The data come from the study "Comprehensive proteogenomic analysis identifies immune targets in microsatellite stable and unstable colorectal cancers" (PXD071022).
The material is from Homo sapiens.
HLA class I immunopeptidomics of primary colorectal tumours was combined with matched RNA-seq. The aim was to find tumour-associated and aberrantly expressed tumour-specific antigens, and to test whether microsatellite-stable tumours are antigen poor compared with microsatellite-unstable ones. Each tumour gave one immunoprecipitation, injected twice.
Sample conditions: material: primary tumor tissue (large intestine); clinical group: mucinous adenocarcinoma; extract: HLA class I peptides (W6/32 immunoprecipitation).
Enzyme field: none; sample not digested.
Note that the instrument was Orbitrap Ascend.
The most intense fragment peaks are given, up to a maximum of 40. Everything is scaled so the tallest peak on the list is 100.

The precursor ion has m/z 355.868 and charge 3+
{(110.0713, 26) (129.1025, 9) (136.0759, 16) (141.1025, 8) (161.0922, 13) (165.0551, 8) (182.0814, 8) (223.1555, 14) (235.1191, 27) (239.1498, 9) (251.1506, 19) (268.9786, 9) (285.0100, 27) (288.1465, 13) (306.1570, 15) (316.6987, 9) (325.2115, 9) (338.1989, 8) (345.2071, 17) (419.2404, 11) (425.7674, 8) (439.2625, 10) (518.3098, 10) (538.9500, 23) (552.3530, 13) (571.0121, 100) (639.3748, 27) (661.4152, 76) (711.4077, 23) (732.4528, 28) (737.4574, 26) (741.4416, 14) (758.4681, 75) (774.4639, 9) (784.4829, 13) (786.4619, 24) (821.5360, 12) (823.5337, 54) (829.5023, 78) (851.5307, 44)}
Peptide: APHLVKGAMAA (90%)
PTMs: none | Theoretical neutral mass: 1064.5801 Da | Bond coverage: 5 of 10 | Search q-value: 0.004 | Protein's organism: Homo sapiens
Marked peaks:
161.0922: y2
306.1570: b3
419.2404: b4
518.3098: b5
774.4639: b8
288.1465: b3-H2O
141.1025: a2
110.0713: imm. H